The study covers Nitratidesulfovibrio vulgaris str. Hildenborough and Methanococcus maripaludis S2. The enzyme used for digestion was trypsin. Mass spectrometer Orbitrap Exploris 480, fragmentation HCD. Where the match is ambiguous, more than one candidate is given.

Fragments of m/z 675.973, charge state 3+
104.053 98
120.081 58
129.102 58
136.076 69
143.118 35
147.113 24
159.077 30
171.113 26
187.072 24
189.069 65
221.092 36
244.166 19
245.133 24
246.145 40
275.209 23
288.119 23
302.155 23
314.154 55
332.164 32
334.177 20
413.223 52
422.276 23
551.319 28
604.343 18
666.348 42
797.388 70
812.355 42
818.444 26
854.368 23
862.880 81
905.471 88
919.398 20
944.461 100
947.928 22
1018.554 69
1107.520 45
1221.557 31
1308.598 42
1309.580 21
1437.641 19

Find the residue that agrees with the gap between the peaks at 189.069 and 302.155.
Here the gap is 113.086, a match for leucine or isoleucine (L/I) with its residue mass of 113.084.

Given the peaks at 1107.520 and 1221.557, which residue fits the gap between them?
Gap: 114.037 | Match: asparagine (N) | Residue mass: 114.043

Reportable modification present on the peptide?
No, nothing to report.

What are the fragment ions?
147.113	y(1) +K
275.209	y(2) +K
422.276	y(3) +F
551.319	y(4) +E
666.348	y(5) +D
797.388	y(6) +M
944.461	y(7) +F
1107.520	y(8) +Y
1221.557	y(9) +N
1308.598	y(10) +S
1437.641	y(11) +E
812.355	y(13)++ +GE
862.880	y(14)++ +T
947.928	y(16)++ +GI
189.069	b(2) +MG
302.155	b(3) +I
129.102	y(1)-H2O
854.368	y(14)-NH3++
143.118	GI-CO internal
159.077	TG internal
171.113	GI internal
187.072	GE internal
288.119	TGE internal
104.053	imm(M)
120.081	imm(F)
136.076	imm(Y)

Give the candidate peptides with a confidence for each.
MGITGEESNYFMDEFKK
Certainty: 99%

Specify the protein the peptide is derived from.
A-type ATP synthase subunit B (atpB, Q6LYE6, Methanococcus maripaludis), residues 189 to 205.

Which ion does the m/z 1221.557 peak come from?
It is y(9) at m/z 1221.557: the last 9 residues (NYFMDEFKK), charge 1+.

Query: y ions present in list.
y1, y2, y3, y4, y5, y6, y7, y8, y9, y10, y11, y13, y14 and y16.